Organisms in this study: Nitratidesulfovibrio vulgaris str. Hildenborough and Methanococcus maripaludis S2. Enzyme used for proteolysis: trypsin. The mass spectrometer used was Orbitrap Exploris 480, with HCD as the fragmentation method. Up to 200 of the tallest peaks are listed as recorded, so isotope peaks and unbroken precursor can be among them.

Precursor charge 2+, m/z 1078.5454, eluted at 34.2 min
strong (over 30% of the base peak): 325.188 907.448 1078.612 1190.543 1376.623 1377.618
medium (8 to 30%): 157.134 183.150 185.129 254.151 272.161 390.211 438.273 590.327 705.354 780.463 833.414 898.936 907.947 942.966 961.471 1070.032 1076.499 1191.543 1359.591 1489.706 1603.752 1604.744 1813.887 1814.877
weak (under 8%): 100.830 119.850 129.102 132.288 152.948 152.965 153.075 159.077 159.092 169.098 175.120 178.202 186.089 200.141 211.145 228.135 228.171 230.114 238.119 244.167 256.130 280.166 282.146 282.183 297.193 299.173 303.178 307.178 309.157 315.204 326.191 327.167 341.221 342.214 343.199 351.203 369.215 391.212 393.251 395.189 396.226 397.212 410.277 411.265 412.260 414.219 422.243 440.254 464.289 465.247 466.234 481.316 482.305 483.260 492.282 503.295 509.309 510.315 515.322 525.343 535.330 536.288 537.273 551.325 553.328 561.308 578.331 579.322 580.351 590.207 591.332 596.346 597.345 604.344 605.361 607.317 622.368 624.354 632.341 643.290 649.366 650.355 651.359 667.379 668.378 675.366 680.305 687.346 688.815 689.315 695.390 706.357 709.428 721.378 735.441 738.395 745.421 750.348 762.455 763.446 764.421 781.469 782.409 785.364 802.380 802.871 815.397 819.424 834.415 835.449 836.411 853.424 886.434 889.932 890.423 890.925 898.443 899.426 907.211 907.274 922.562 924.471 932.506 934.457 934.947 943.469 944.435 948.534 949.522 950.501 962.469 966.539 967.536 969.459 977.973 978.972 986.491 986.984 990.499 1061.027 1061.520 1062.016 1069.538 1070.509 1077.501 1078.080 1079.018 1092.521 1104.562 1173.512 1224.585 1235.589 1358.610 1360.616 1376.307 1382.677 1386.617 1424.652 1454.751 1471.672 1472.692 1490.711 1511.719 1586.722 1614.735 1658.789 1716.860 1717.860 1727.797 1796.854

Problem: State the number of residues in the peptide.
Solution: Residue count: 19.

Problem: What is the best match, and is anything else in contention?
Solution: ALSAPINIWNDQQDSLSQR 0.99

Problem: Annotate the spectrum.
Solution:
  175.120 y1+
  303.178 y2+
  390.211 y3+
  503.295 y4+
  590.327 y5+
  705.354 y6+
  833.414 y7+
  961.471 y8+
  1076.499 y9+
  1190.543 y10+
  1376.623 y11+
  688.815 y11++
  1489.706 y12+
  1603.752 y13+
  802.380 y13++
  1813.887 y15+
  907.448 y15++
  942.966 y16++
  986.491 y17++
  185.129 b2+
  272.161 b3+
  343.199 b4+
  440.254 b5+
  667.379 b7+
  780.463 b8+
  966.539 b9+
  687.346 y6-H2O+
  815.397 y7-H2O+
  1173.512 y10-NH3+
  1358.610 y11-H2O+
  1359.591 y11-NH3+
  680.305 y11-NH3++
  1472.692 y12-NH3+
  1586.722 y13-NH3+
  1796.854 y15-NH3+
  898.443 y15-H2O++
  898.936 y15-NH3++
  934.457 y16-NH3++
  977.973 y17-NH3++
  254.151 b3-H2O+
  325.188 b4-H2O+
  422.243 b5-H2O+
  535.330 b6-H2O+
  649.366 b7-H2O+
  650.355 b7-NH3+
  762.455 b8-H2O+
  948.534 b9-H2O+
  949.522 b9-NH3+
  157.134 a2+
  244.167 a3+
  315.204 a4+
  1069.538 prec-H2O++
  1070.032 prec-NH3++
  159.077 int. SA
  169.098 int. AP
  183.150 int. PI-CO
  200.141 int. IN-CO
  211.145 int. PI
  228.135 int. IN
  238.119 int. SAP-H2O
  256.130 int. SAP
  282.183 int. API
  341.221 int. INI
  369.215 int. LSAP
  396.226 int. APIN
  438.273 int. PINI
  624.354 int. PINIW
  738.395 int. PINIWN
  159.092 Imm-W
  326.191 b4-H2O+ 13C
  391.212 y3+ 13C
  591.332 y5+ 13C
  651.359 b7-NH3+ 13C
  668.378 b7+ 13C
  689.315 y11++ 13C
  706.357 y6+ 13C
  781.469 b8+ 13C
  834.415 y7+ 13C
  907.947 y15++ 13C
  943.469 y16++ 13C
  962.469 y8+ 13C
  967.536 b9+ 13C
  1077.501 y9+ 13C
  1191.543 y10+ 13C
  1377.618 y11+ 13C
  1490.711 y12+ 13C
  1604.744 y13+ 13C
  1814.877 y15+ 13C

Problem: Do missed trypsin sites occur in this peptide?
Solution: No site was missed.

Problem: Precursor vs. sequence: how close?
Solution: Theoretical m/z = 1078.5402, thus error = +4.8 ppm.

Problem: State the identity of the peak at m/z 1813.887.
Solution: m/z 1813.887 is labelled y15+, which refers to the last 15 residues (PINIWNDQQDSLSQR), charge 1+.

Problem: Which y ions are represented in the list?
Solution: y1, y2, y3, y4, y5, y6, y7, y8, y9, y10, y11, y12, y13, y15, y16 and y17.